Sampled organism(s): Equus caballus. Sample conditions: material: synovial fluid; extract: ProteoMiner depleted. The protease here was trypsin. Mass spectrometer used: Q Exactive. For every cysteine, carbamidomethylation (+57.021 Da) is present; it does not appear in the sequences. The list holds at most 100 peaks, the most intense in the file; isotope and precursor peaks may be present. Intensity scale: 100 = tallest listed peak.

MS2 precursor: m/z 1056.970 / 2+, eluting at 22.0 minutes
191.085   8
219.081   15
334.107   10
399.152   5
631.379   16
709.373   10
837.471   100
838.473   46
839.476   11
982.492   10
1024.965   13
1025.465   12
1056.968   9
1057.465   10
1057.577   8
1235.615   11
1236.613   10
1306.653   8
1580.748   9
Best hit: M[+15.9949]ADEAGSEAGPEDPRGAHATK (confidence 0.90)
Protein: Fibrinogen alpha chain (FGA, A0A3Q2HTG2); Neutral mass: 2111.925 Da
Peak annotations: a2 at 191.085 | b2 at 219.081 | b3 at 334.107 | b4-CH4SO at 399.152 | y8 at 837.471 | y8 13C at 838.473 | y8 13C2 at 839.476 | prec-CH4SO++ at 1024.965 | prec-CH4SO++ 13C at 1025.465 | prec++ at 1056.968 | prec++ 13C at 1057.465 | y12 at 1235.615 | y12 13C at 1236.613 | y13 at 1306.653